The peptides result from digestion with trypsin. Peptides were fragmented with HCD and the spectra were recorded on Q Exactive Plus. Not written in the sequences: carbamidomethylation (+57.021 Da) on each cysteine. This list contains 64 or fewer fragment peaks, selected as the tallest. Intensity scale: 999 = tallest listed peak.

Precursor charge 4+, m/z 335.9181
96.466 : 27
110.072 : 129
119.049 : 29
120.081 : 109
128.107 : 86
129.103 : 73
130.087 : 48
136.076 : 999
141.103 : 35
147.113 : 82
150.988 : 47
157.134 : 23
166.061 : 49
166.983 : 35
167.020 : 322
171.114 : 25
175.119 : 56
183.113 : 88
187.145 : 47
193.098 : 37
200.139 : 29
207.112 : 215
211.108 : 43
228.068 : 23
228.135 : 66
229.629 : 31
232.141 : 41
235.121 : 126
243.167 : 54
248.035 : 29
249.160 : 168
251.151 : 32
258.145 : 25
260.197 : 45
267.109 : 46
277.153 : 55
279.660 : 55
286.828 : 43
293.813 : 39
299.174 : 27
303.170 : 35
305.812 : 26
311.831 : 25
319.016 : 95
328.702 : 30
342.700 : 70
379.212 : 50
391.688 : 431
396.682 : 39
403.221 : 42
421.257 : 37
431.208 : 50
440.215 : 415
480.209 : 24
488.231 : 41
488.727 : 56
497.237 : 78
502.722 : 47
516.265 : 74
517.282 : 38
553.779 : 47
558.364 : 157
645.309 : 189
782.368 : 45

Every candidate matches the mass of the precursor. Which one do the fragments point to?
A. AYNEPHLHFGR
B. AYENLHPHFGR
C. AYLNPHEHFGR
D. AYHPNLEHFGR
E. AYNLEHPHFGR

The answer is AYLNPHEHFGR, option C. b and y ions matched to peaks: 5 for A, 5 for B, 11 for C, 6 for D and 7 for E.

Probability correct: 99%
Interpreted peaks:
y1	175.119
y2	232.141
y3	379.212
y4	516.265
y5	645.309
y6	782.368
y6++	391.688
y7++	440.215
y7+++	293.813
y8++	497.237
y9++	553.779
y7-H2O++	431.208
y8-H2O++	488.231
y8-NH3++	488.727
a2	207.112
int(LN-CO)	200.139
int(LN)	228.135
int(PH)	235.121
int(YL-CO)	249.160
int(HE)	267.109
int(YL)	277.153
imm H	110.072
imm F	120.081
imm Y	136.076